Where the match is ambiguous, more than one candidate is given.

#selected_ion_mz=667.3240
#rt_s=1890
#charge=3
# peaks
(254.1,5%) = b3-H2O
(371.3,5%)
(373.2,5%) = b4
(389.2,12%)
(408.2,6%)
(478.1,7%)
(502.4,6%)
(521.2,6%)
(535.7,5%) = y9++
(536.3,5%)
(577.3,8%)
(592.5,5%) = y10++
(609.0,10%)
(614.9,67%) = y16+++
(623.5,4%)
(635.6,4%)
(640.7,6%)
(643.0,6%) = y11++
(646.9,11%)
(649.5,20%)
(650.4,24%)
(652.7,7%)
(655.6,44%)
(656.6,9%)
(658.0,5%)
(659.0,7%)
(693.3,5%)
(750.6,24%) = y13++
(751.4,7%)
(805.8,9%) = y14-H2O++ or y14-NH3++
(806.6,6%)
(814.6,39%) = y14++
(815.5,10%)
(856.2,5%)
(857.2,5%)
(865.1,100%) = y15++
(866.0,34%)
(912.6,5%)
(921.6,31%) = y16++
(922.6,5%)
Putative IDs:
1) GTITQNTTLDNKDSYNSK [0.99]
Mods: none
Formula: C82H134N24O34
Precursor error: +0.4 ppm
Explained intensity: 51%
Cleavages seen: 7 of 17
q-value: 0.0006
Observed mass: 1998.950 Da
Stretches of unproven order: G1-T2, N6-T7, D10-K18

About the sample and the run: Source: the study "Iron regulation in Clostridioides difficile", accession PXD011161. The biological source of the sample is Clostridioides difficile 050-P50-2011. The digest was prepared with trypsin. Instrument: LTQ Orbitrap Elite, CID. MS2 resolution: low (0.5 m/z tolerance).